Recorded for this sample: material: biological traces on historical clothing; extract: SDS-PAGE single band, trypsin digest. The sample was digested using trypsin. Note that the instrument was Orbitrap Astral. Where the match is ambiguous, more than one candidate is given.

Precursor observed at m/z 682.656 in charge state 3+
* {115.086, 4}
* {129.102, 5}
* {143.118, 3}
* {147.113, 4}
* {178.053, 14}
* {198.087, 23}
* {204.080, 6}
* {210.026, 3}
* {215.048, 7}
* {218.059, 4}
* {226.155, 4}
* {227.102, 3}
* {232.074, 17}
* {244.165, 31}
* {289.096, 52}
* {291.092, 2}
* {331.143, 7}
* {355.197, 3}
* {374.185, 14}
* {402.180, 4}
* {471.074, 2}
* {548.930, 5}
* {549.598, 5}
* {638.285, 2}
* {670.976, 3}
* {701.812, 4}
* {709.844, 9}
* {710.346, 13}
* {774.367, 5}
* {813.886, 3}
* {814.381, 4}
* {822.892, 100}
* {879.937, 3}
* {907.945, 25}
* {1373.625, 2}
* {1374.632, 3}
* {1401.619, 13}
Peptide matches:
1) AC[Carbamidomethyl]GLPEGQGVRPGAYC[Carbamidomethyl]EPK (confidence 90%)
Modifications: carbamidomethylation on C2 and carbamidomethylation on C16
Share of listed intensity explained: 76%
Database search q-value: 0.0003
Labelled peaks: {"147.113": "y1", "244.165": "y2", "709.844": "y13++", "774.367": "y14++", "822.892": "y15++", "907.945": "y17++", "232.074": "b2", "289.096": "b3", "402.180": "b4", "129.102": "y1-H2O", "226.155": "y2-H2O", "355.197": "y3-H2O", "813.886": "y15-H2O++", "814.381": "y15-NH3++", "204.080": "a2", "374.185": "a4", "218.059": "C[Carbamidomethyl]G internal", "227.102": "PE internal", "331.143": "C[Carbamidomethyl]GL internal", "710.346": "y13++ isotope"}